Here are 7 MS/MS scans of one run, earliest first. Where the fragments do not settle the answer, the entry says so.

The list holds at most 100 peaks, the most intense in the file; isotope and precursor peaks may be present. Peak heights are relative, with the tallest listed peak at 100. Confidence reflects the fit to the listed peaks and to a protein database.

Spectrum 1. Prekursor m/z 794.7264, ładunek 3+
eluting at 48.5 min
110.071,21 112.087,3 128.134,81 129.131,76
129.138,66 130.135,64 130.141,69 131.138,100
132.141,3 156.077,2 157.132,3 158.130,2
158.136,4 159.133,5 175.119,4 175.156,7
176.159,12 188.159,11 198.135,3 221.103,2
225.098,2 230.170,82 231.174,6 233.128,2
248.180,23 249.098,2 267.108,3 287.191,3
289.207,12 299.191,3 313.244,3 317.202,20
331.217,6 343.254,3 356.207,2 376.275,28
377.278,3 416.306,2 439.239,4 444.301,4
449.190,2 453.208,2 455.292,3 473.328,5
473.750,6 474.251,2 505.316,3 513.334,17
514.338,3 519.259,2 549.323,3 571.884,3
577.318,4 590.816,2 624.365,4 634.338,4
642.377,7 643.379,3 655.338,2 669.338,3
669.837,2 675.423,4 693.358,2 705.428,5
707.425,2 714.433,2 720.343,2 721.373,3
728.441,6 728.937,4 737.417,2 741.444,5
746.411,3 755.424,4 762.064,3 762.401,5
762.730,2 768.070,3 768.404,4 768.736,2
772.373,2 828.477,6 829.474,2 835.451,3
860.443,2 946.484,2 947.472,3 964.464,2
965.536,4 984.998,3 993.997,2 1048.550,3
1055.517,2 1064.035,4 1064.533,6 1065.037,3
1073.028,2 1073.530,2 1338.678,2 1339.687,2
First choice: (tmt)-SPYGSRS(ph)PFEHSVEHK(tmt) (prob. 99%)
Peaks accounted for: 131.138 reporter, 230.170 intact tag, 128.134 reporter, 129.131 reporter, 130.141 reporter, 129.138 reporter, 130.135 reporter, 376.275 y(1), 110.071 imm(H), 317.202 b(1), 513.334 y(2), 289.207 a(1), 642.377 y(3), 828.477 y(5), 231.174 intact tag M+1, 473.750 b(7)-H3PO4(2+), 762.401 precursor-H3PO4(3+) M+1, 741.444 y(4), 439.239 b(6)(2+), 965.536 y(6), 577.318 b(3), 634.338 b(4), 624.365 y(3)-H2O, 112.087 imm(R-NH3), 377.278 y(1) M+1, 721.373 b(5), 762.064 precursor-H3PO4(3+), 132.141 reporter M+1, 514.338 y(2) M+1, 643.379 y(3) M+1, 549.323 a(3), 772.373 b(12)-H3PO4(2+), 829.474 y(5) M+1, 474.251 b(7)-H3PO4(2+) M+1, 453.208 int. EHSV, 860.443 b(6)-NH3, 762.730 precursor-H3PO4(3+) M+2

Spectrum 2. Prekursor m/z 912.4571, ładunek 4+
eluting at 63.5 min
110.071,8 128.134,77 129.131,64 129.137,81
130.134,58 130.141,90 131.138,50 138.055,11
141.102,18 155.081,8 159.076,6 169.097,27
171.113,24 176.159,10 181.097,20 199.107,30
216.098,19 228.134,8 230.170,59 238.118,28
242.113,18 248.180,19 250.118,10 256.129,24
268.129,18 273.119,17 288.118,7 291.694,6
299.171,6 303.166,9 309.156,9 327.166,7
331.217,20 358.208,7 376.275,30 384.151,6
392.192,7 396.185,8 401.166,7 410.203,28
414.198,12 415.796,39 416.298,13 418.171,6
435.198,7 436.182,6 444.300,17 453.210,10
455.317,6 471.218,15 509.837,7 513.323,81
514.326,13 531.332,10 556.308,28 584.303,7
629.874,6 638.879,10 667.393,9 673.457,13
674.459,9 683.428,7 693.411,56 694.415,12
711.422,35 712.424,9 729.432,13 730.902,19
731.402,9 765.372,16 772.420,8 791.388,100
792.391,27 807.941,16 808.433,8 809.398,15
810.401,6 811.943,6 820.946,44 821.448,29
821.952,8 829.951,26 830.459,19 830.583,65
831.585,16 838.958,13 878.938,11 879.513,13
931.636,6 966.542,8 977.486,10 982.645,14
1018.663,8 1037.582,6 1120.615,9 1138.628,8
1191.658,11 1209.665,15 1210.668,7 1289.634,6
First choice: (tmt)-TLS(ph)PTPASATAPTSQGIPTS(ph)DEESTPK(tmt)K(tmt) (prob. 85%); else (tmt)-TLS(ph)PTPASATAPTSQGIPT(ph)SDEESTPK(tmt)K(tmt) (prob. 10%)
Too few site-determining ions to place the modification firmly.
Peaks accounted for under the best match: 791.388 b(5)-H2O, 130.141 reporter, 513.323 b(3)-H3PO4, 129.137 reporter, 128.134 reporter, 830.583 y(3), 129.131 reporter, 230.170 intact tag, 130.134 reporter, 131.138 reporter, 415.796 y(3)(2+), 711.422 b(5)-H3PO4, 376.275 y(1), 238.118 int. PAS-H2O, 792.391 b(5)-H2O M+1, 829.951 y(11)-H3PO4(2+), 256.129 int. PAS, 331.217 b(1), 830.459 y(11)-H3PO4(2+) M+1, 730.902 y(9)-H3PO4(2+), 444.300 b(2), 273.119 int. SQG, 831.585 y(3) M+1, 1209.665 b(11)-H3PO4, 471.218 int. PTSQG, 809.398 b(5), 514.326 b(3)-H3PO4 M+1, 416.298 y(3)(2+) M+1, 879.513 b(7)-H3PO4, 414.198 int. PTSQ, 878.938 y(11)(2+), 638.879 y(7)(2+), 977.486 b(7), 731.402 y(9)-H3PO4(2+) M+1, 712.424 b(5)-H3PO4 M+1, 1138.628 b(10)-H3PO4, 1018.663 y(5), 966.542 b(8)-H3PO4, 584.303 int. PTSQGI, 327.166 int. PASA, 1210.668 b(11)-H3PO4 M+1, 509.837 y(5)(2+), 1289.634 b(11)-H2O, 810.401 b(5) M+1, 299.171 int. QGI, 1037.582 b(9)-H3PO4, 931.636 y(4), 629.874 y(7)-H2O(2+)

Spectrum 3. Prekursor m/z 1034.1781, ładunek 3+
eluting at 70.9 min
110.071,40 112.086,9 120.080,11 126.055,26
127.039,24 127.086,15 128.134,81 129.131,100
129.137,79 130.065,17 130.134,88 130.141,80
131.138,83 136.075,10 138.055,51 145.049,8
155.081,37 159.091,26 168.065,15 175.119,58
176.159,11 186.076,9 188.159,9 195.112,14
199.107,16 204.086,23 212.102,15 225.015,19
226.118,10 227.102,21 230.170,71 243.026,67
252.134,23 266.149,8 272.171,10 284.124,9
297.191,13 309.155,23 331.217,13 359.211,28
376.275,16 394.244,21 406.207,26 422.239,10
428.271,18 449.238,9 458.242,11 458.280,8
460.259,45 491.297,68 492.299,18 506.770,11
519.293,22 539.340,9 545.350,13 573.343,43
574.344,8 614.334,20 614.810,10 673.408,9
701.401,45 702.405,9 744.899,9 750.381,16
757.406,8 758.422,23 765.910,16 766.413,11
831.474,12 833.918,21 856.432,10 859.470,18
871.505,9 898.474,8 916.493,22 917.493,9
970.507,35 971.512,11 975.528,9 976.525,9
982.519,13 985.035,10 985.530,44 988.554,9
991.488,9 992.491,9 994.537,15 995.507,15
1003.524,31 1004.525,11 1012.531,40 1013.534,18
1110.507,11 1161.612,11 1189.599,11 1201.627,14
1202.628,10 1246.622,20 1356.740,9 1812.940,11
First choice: (tmt)-ETIQGTGSWGPEPPGPGIPPAYSS(ph)PRR (prob. 65%); else (tmt)-ETIQGTGSWGPEPPGPGIPPAYS(ph)SPRR (prob. 35%)
Too few site-determining ions to place the modification firmly.
Peaks accounted for under the best match: 129.131 reporter, 130.134 reporter, 131.138 reporter, 128.134 reporter, 130.141 reporter, 129.137 reporter, 230.170 intact tag, 175.119 y(1), 701.401 b(4), 460.259 b(2), 573.343 b(3), 1012.531 y(9)-H3PO4, 1003.524 b(8), 359.211 b(1), 406.207 int. PPGPG, 159.091 imm(W), 309.155 int. PGPG, 758.422 b(5), 252.134 int. PPG, 519.293 int. PPGPGI, 916.493 b(7), 1246.622 b(10), 428.271 y(3), 859.470 b(6), 1013.534 y(9)-H3PO4 M+1, 765.910 y(15)-H3PO4(2+), 212.102 int. GPG, 545.350 a(3), 331.217 y(2), 831.474 a(6), 458.242 y(8)-H3PO4(2+), 506.770 y(9)-H3PO4(2+), 1110.507 y(9), 1189.599 b(9), 766.413 y(15)-H3PO4(2+) M+1, 1004.525 b(8) M+1, 1161.612 a(9), 422.239 int. PGPGI, 136.075 imm(Y), 917.493 b(7) M+1, 976.525 a(8) M+1, 112.086 imm(R-NH3), 702.405 b(4) M+1, 673.408 a(4), 284.124 int. GPE, 975.528 a(8), 898.474 b(7)-H2O, 266.149 int. PPA, 574.344 b(3) M+1

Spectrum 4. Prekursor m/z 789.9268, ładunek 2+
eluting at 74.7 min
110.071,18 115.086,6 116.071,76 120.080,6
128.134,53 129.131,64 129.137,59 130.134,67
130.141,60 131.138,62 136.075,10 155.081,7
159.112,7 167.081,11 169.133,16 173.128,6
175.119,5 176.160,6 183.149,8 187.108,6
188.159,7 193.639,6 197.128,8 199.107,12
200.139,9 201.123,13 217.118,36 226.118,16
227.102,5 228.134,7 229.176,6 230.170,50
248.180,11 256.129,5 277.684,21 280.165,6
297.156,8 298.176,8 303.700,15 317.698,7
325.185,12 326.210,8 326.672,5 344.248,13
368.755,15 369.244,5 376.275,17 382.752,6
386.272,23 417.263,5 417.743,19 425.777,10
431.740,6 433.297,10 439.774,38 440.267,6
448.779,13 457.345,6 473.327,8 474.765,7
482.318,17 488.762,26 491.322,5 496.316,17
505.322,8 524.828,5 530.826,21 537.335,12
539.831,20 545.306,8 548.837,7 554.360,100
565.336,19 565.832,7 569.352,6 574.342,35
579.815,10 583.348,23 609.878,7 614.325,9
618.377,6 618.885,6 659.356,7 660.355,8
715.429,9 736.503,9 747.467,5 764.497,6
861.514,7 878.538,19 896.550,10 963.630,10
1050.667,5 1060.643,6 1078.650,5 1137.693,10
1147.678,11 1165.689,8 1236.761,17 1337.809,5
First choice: (tmt)-RVS(ph)PLNLSSVTP (prob. 99%)
Peaks accounted for: 554.360 b(3)-H3PO4, 116.071 y(1), 130.134 reporter, 129.131 reporter, 131.138 reporter, 130.141 reporter, 129.137 reporter, 128.134 reporter, 230.170 intact tag, 439.774 b(6)-H3PO4(2+), 217.118 y(2), 488.762 b(6)(2+), 386.272 b(1), 583.348 b(9)-H3PO4(2+), 539.831 b(8)-H3PO4(2+), 878.538 b(6)-H3PO4, 496.316 b(7)-H3PO4(2+), 199.107 y(2)-H2O, 325.185 int. PLN, 579.815 b(8)-H2O(2+), 1165.689 b(9)-H3PO4, 545.306 b(7)(2+), 298.176 y(3)-H2O, 764.497 b(5)-H3PO4, 457.345 a(2), 1078.650 b(8)-H3PO4

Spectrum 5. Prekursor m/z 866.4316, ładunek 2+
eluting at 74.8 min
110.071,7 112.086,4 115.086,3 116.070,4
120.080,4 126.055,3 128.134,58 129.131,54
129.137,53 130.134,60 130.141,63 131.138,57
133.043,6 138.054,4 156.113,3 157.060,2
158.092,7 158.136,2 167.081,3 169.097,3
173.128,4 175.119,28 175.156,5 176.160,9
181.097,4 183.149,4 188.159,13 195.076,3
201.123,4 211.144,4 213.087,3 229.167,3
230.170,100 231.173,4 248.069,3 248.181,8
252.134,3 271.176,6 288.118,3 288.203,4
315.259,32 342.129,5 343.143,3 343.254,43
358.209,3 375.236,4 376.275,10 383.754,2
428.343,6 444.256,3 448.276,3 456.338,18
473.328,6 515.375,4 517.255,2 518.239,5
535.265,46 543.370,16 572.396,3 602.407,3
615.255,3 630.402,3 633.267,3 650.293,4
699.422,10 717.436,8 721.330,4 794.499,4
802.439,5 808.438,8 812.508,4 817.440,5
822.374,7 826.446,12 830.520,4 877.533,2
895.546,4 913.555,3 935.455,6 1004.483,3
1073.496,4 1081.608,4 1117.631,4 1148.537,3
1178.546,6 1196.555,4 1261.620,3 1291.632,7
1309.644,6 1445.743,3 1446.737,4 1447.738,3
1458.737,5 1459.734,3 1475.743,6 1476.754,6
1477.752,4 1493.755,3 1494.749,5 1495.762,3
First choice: (tmt)-LLSSS(ph)LTADC(cam)SLR (prob. 90%); else (tmt)-LLSSSLT(ph)ADC(cam)SLR (prob. 5%)
Too few site-determining ions to place the modification firmly.
Peaks accounted for under the best match: 230.170 intact tag, 130.141 reporter, 130.134 reporter, 128.134 reporter, 131.138 reporter, 129.131 reporter, 129.137 reporter, 535.265 y(4), 343.254 b(1), 315.259 a(1), 175.119 y(1), 456.338 b(2), 543.370 b(3), 699.422 b(5)-H3PO4, 1291.632 y(12)-H3PO4, 822.374 y(7), 158.092 y(1)-NH3, 428.343 a(2), 1178.546 y(11)-H3PO4, 935.455 y(8), 133.043 imm(C(cam)), 271.176 y(2)-NH3, 817.440 precursor-H3PO4(2+), 518.239 y(4)-NH3, 812.508 b(6)-H3PO4, 515.375 a(3), 650.293 y(5), 112.086 imm(R-NH3), 231.173 intact tag M+1, 288.203 y(2), 173.128 int. LS-CO, 375.236 y(3), 721.330 y(6), 201.123 int. LS, 248.069 int. C(cam)S, 1004.483 y(9)-H3PO4, 633.267 y(5)-NH3, 913.555 b(7)-H3PO4, 630.402 b(4), 288.118 int. TAD, 602.407 a(4), 358.209 y(3)-NH3, 517.255 y(4)-H2O

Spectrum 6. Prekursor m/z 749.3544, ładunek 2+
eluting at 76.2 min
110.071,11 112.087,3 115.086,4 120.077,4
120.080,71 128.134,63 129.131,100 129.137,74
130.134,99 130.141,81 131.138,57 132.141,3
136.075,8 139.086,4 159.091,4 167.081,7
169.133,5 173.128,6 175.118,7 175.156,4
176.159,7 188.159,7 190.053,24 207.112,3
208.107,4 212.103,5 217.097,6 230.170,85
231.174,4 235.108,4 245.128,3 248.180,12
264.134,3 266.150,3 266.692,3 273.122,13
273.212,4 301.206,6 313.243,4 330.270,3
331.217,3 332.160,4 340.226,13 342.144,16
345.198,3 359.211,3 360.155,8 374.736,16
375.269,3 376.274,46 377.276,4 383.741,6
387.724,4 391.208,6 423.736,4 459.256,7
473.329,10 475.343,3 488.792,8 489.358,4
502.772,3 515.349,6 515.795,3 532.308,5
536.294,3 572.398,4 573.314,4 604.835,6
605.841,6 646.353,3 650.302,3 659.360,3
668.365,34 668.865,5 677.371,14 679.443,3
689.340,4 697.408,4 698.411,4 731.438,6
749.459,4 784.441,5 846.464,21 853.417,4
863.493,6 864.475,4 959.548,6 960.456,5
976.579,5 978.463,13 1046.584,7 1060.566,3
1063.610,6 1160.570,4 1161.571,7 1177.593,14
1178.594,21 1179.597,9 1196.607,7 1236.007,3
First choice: (ac)-M(ox)FSLDS(ph)FRK(tmt) (prob. 98%)
Peaks accounted for: 129.131 reporter, 130.134 reporter, 230.170 intact tag, 130.141 reporter, 129.137 reporter, 120.080 imm(F), 128.134 reporter, 131.138 reporter, 376.274 y(1), 190.053 b(1), 374.736 y(4)-H3PO4(2+), 273.122 b(2)-CH4SO, 488.792 y(6)-H3PO4(2+), 360.155 b(3)-CH4SO, 1161.571 y(7), 863.493 y(5)-H3PO4, 515.349 y(2)-NH3, 1063.610 y(7)-H3PO4, 532.308 y(7)-H3PO4(2+), 976.579 y(6)-H3PO4, 231.174 intact tag M+1, 377.276 y(1) M+1, 679.443 y(3), 112.087 imm(R-NH3), 132.141 reporter M+1

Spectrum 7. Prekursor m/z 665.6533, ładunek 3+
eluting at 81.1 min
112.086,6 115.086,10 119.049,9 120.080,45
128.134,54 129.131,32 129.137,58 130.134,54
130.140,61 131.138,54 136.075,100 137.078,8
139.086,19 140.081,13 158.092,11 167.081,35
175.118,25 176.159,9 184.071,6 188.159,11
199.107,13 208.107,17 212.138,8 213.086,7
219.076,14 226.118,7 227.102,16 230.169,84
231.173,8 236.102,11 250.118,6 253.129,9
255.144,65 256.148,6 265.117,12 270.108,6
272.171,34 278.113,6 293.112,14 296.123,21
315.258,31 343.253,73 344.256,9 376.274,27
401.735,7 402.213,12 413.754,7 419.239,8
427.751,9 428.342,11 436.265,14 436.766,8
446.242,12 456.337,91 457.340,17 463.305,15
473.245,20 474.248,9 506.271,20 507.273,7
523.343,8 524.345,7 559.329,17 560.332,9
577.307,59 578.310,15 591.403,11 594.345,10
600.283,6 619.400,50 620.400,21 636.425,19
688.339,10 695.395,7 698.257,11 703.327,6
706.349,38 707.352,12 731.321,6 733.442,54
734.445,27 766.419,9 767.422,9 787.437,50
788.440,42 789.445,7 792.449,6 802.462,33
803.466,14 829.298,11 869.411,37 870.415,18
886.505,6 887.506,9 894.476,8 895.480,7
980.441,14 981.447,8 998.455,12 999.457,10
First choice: (tmt)-LLYNS(ph)PEYEASFPR (prob. 99%)
Peaks accounted for: 136.075 imm(Y), 456.337 b(2), 230.169 intact tag, 343.253 b(1), 255.144 y(2)-NH3, 130.140 reporter, 577.307 y(5), 129.137 reporter, 128.134 reporter, 130.134 reporter, 733.442 b(4), 131.138 reporter, 619.400 b(3), 120.080 imm(F), 706.349 y(6), 869.411 y(7), 272.171 y(2), 802.462 b(5)-H3PO4, 129.131 reporter, 315.258 a(1), 734.445 b(4) M+1, 175.118 y(1), 620.400 b(3) M+1, 506.271 y(4), 870.415 y(7) M+1, 457.340 b(2) M+1, 227.102 int. PE, 578.310 y(5) M+1, 980.441 y(8)-H2O, 293.112 int. EY, 803.466 b(5)-H3PO4 M+1, 199.107 int. PE-CO, 998.455 y(8), 707.352 y(6) M+1, 265.117 int. EY-CO, 402.213 y(3)-NH3, 428.342 a(2), 591.403 a(3), 158.092 y(1)-NH3, 999.457 y(8) M+1, 688.339 y(6)-H2O, 344.256 b(1) M+1, 981.447 y(8)-H2O M+1, 231.173 intact tag M+1, 419.239 y(3), 137.078 imm(Y) M+1, 507.273 y(4) M+1, 112.086 imm(R-NH3), 250.118 int. YN-CO, 278.113 int. YN, 256.148 y(2)-NH3 M+1

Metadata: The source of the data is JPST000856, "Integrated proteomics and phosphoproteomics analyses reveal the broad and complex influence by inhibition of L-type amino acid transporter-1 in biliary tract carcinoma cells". Sample species: Homo sapiens. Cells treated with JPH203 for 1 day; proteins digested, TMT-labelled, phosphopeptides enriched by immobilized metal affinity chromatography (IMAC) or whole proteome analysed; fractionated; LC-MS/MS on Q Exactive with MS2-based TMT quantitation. Sample conditions: strain: KKU-100; material: biliary tract cancer cells; extract: IMAC phosphopeptide enrichment. Proteins were subjected to digestion with trypsin. Run on Q Exactive.